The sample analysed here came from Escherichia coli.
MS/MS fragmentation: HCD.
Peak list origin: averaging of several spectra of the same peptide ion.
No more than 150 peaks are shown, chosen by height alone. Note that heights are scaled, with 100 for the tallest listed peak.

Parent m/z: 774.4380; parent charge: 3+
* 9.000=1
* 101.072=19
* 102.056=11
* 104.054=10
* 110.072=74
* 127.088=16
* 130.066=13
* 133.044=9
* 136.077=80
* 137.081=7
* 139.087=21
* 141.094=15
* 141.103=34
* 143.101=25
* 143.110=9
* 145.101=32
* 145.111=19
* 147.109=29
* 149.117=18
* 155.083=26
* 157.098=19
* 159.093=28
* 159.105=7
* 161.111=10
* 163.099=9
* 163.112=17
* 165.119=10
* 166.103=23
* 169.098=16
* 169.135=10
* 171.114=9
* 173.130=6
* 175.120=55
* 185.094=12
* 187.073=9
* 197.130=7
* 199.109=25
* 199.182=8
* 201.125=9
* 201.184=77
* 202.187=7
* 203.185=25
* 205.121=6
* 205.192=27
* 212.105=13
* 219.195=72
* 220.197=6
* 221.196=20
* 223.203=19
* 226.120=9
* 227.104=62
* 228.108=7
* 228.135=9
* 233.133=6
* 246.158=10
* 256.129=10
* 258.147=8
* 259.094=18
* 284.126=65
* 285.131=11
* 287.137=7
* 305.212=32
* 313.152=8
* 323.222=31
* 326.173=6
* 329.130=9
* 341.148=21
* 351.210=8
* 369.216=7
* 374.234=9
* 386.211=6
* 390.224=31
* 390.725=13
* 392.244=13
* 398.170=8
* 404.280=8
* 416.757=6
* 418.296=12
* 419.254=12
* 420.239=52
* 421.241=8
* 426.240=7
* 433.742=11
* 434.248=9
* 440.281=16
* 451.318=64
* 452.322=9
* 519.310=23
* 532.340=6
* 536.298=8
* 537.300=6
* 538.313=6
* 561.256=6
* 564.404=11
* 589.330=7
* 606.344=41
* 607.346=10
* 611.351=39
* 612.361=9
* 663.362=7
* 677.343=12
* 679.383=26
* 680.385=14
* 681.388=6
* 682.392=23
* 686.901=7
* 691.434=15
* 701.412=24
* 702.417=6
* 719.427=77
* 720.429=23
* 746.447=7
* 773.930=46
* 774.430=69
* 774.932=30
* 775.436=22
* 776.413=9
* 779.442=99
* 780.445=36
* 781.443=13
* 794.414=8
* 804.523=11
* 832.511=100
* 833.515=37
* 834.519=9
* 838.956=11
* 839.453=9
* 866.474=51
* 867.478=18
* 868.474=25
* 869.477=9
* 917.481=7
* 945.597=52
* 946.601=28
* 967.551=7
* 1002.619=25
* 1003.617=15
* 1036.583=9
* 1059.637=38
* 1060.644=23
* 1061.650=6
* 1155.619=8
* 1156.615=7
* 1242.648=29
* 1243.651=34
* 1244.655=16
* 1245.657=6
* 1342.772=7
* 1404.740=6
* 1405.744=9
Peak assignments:
102.056  imm. E
133.044  imm. C(cam)
212.105  GGP internal
228.135  IGG internal
256.129  SPA internal
258.147  GLS internal
284.126  GPE internal
285.131  GPE internal 13C
305.212  cleaved tag
329.130  PAC(cam) internal
341.148  GGPE internal
369.216  LSPA internal
390.224  y4++
390.725  y4++ 13C
392.244  a1
420.239  b1
421.241  b1 13C
433.742  y5++
434.248  y5++ 13C
451.318  y1
452.322  y1 13C
519.310  b2
606.344  b3
607.346  b3 13C
611.351  y2
612.361  y2 13C
682.392  y3
691.434  a4
701.412  b4-H2O
702.417  b4-H2O 13C
719.427  b4
720.429  b4 13C
774.430  p+++
779.442  y4
780.445  y4 13C
781.443  y4 13C2
804.523  a5
832.511  b5
833.515  b5 13C
834.519  b5 13C2
866.474  y5
867.478  y5 13C
945.597  b6
946.601  b6 13C
1002.619  b7
1003.617  b7 13C
1036.583  y7
1059.637  b8
1060.644  b8 13C
1061.650  b8 13C2
Best hit: (itraq8)-DVSLLIGGPEGLSPAC(cam)K(itraq8)
Match confidence: almost certain, 99%
Molecular formula: C88[13C]14H173N25[15N]2O31S
Share of listed intensity explained: 44%
Organism: Escherichia coli
Stretches of unproven order: P9-E10, G11-L12